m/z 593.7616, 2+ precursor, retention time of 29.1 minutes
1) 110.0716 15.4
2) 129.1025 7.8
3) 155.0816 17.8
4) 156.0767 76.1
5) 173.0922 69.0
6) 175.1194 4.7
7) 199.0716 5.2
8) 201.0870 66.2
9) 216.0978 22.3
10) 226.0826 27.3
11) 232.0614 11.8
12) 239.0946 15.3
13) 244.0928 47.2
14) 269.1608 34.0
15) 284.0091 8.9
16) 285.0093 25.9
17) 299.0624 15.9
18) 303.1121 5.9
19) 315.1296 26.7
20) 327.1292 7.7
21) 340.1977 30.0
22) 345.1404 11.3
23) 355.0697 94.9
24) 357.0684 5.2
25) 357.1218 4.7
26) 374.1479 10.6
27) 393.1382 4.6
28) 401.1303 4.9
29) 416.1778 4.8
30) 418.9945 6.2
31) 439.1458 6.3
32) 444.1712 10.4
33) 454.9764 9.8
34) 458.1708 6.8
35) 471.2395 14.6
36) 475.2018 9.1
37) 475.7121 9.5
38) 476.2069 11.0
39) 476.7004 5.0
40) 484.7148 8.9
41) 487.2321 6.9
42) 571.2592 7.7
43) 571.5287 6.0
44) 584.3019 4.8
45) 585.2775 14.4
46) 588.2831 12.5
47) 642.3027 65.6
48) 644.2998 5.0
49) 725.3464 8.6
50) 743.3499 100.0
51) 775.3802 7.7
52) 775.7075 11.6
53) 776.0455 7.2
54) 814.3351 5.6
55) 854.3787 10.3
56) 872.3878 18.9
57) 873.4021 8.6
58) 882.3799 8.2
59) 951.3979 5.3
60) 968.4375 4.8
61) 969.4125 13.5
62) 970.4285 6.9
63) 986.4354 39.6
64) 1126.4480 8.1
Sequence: AENETGNMAIH [99%]
Modifications: none
Chemical formula: C47H75N15O19S
Calculated monoisotopic mass: 1185.5084 Da
Bond coverage: 9 of 10
Protein's organism: Homo sapiens
Peak labels:
ion	m/z
y(1)	156.0767
y(2)	269.1608
y(3)	340.1977
y(4)	471.2395
y(5)	585.2775
y(6)	642.3027
y(7)	743.3499
y(8)	872.3878
y(9)	986.4354
b(2)	201.0870
b(3)	315.1296
b(4)	444.1712
y(7)-18	725.3464
y(8)-18	854.3787
y(9)-17	969.4125
y(9)-18^2	484.7148
a(2)	173.0922
a(4)	416.1778
int EN-28	216.0978
int EN-18	226.0826
int EN	244.0928
int GNM	303.1121
int NET-18	327.1292
int NET	345.1404
int GNMA	374.1479
immonium H	110.0716

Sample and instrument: Taxon: Homo sapiens. The method of fragmentation was HCD.